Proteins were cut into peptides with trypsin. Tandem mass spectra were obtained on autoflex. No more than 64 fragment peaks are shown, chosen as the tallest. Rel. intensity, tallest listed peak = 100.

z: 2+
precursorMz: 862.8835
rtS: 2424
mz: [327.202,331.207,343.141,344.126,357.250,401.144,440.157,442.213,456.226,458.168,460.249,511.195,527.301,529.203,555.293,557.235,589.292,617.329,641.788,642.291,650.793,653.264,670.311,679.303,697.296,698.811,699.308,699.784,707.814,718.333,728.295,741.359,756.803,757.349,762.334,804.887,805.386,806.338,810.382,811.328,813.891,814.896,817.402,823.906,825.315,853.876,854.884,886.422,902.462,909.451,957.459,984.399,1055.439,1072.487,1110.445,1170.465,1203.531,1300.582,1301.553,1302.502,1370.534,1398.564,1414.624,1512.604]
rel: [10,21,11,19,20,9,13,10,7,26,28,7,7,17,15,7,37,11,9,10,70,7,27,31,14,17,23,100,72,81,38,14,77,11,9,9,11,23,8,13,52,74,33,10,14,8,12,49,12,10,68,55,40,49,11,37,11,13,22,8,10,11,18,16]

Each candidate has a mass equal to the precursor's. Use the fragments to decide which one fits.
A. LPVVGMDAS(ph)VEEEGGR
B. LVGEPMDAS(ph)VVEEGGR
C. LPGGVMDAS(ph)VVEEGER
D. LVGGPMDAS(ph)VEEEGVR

Option D: LVGGPMDAS(ph)VEEEGVR. Matched b and y ions per candidate: 1 for A, 4 for B, 9 for C and 17 for D.

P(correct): 99%
Labelled peaks: 331.207 y3; 460.249 y4; 589.292 y5; 718.333 y6; 817.402 y7; 984.399 y8; 1055.439 y9; 1170.465 y10; 1398.564 y12; 699.784 y12^2; 728.295 y13^2; 1512.604 y14; 756.803 y14^2; 806.338 y15^2; 327.202 b4; 555.293 b6; 741.359 b8; 886.422 y8-H3PO4; 957.459 y9-H3PO4; 1072.487 y10-H3PO4; 1203.531 y11-H3PO4; 1300.582 y12-H3PO4; 650.793 y12-H3PO4^2; 679.303 y13-H3PO4^2; 1414.624 y14-H3PO4; 707.814 y14-H3PO4^2; 757.349 y15-H3PO4^2; 810.382 b9-H3PO4; 909.451 b10-H3PO4; 527.301 a6; 813.891 parent-H3PO4^2; 853.876 parent-H2O^2; 343.141 internal GGPM; 344.126 internal PMD